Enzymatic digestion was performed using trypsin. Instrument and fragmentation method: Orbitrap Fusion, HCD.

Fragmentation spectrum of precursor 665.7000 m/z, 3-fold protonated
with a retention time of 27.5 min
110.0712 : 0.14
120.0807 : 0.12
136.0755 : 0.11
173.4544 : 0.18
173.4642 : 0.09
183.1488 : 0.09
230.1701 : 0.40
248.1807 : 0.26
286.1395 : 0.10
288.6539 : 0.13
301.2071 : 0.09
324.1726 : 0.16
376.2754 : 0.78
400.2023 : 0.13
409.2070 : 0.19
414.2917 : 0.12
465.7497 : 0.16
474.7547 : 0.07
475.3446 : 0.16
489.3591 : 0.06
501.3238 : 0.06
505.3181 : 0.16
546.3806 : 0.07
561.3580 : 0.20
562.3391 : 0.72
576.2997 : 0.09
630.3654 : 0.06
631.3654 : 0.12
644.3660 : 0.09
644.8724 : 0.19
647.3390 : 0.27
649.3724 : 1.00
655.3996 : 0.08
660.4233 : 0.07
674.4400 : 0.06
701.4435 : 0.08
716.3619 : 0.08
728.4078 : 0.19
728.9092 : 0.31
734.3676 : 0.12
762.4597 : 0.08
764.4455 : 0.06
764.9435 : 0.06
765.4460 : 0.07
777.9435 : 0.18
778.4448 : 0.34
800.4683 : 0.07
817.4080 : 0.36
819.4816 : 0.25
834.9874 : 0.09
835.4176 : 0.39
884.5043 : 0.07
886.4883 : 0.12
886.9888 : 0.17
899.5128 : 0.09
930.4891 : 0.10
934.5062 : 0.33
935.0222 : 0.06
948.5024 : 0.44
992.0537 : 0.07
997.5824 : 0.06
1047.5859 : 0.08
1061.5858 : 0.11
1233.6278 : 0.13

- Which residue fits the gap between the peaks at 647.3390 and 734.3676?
  The two peaks differ by 87.0286; this matches serine (S), residue mass 87.0320.

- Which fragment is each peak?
  649.3724 is y4; 376.2754 is y1; 562.3391 is y3; 948.5024 is b7; 230.1701 is cleaved tag; 835.4176 is b6; 817.4080 is b6-H2O; 934.5062 is y7; 647.3390 is b4; 819.4816 is y6; 505.3181 is y2; 1233.6278 is b10; 734.3676 is b5; 631.3654 is y10²⁺; 1061.5858 is b8; 930.4891 is b7-H2O; 286.1395 is int(IDG); 644.3660 is p-CH4SO³⁺; 576.2997 is b3; 762.4597 is y5; 716.3619 is b5-H2O; 1047.5859 is y8; 884.5043 is b7-CH4SO; 997.5824 is b8-CH4SO

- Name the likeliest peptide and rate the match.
  (+229.16)-M(+15.99)QAASTLIDGLSGEK(+229.16) [near certain, 99%]